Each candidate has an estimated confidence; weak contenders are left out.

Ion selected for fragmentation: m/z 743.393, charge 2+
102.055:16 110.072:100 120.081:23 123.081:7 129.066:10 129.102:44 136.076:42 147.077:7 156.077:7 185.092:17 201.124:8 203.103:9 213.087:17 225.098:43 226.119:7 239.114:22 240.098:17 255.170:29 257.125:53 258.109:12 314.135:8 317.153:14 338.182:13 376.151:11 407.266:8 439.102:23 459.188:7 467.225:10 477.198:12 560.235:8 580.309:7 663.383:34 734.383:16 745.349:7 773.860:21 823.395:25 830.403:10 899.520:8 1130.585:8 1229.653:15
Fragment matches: y2 at 257.13, y6 at 663.38, b2 at 225.10, b3 at 338.18, b4 at 467.23, b5 at 580.31, b7 at 823.40, b10 at 1130.59, b11 at 1229.65, y1-H2O at 102.06, y2-H2O at 239.11, parent-H2O 2+ at 734.38, int(SI) at 201.12, int(PPLV) at 407.27, imm H at 110.07
Potential peptides:
1. HSIELNEPPLVHT [firm, 99%]
Modifications: none; Molecular formula: C66H104N18O21; Intensity explained: 50%; Cleavages seen: 7 of 12; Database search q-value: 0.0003; Taxon: Mus musculus; Precursor neutral mass: 1484.771 Da

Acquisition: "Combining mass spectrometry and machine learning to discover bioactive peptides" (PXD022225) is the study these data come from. Species sampled: Mus musculus. Heat-stabilized tissue extracted with 0.5% acetic acid or 6 M urea, 10 kDa MWCO filtration, C8 StageTips, no reduction/alkylation; nano-LC C18 160 min gradient on Q Exactive/QE HF, top6 HCD DDA. Experimental condition: material: brain; strain: C57BL/KS; genotype: Lepr db/+; health: lean control; time: age 15 weeks. The analysis was done without digesting the sample with a protease. The fragments were produced by HCD.